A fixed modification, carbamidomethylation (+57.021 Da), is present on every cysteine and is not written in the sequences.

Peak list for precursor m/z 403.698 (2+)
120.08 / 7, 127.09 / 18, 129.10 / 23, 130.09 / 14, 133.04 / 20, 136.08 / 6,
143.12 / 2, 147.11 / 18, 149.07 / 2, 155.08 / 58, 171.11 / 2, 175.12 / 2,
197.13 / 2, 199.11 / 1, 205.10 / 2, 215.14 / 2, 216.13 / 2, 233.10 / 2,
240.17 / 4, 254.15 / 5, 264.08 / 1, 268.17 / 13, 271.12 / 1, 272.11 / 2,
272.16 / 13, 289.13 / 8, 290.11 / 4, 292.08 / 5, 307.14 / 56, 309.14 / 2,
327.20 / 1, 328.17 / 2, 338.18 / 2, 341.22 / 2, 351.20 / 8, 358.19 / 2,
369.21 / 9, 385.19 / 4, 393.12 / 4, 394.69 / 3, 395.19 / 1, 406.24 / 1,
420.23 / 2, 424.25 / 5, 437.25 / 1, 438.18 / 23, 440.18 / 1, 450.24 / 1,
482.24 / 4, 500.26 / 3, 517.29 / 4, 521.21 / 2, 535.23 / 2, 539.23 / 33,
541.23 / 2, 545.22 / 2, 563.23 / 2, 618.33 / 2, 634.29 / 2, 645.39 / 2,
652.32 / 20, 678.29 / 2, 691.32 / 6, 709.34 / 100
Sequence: PGLTMCK
Posterior probability: 99%
Modified residues: only the fixed ones
Calculated mass: 805.3826 Da
Backbone bonds with an ion: 6 of 6
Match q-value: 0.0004
From protein: Hephaestin (cp, A0A8C4EIT7)
Protein's organism: Dicentrarchus labrax
Observed mass: 805.381 Da
Specificity: one end was not made by the enzyme
Order taken from the database: none
Peak annotations: y1 147.11; y2 307.14; y3 438.18; y4 539.23; y5 652.32; y6 709.34; b2 155.08; b3 268.17; b4 369.21; b5 500.26; y1-H2O 129.10; y1-NH3 130.09; y2-H2O 289.13; y2-NH3 290.11; y6-H2O 691.32; b4-H2O 351.20; b5-H2O 482.24; a2 127.09; a3 240.17; a4 341.22; p-H2O++ 394.69; p-NH3++ 395.19; internal-GL-CO 143.12; internal-GL 171.11; internal-LT-H2O 197.13; internal-TM-CO 205.10; internal-LT 215.14; internal-TM 233.10; internal-GLT-H2O 254.15; internal-MC-CO 264.08; internal-GLT 272.16; internal-MC 292.08; internal-TMC 393.12; imm(C(cam)) 133.04

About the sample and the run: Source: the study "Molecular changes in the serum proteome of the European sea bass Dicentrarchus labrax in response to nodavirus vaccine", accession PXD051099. The sample was taken from Dicentrarchus labrax. Sample conditions: material: blood serum. Cleavage enzyme: trypsin. Measurements were performed with Orbitrap Exploris 480 as the instrument.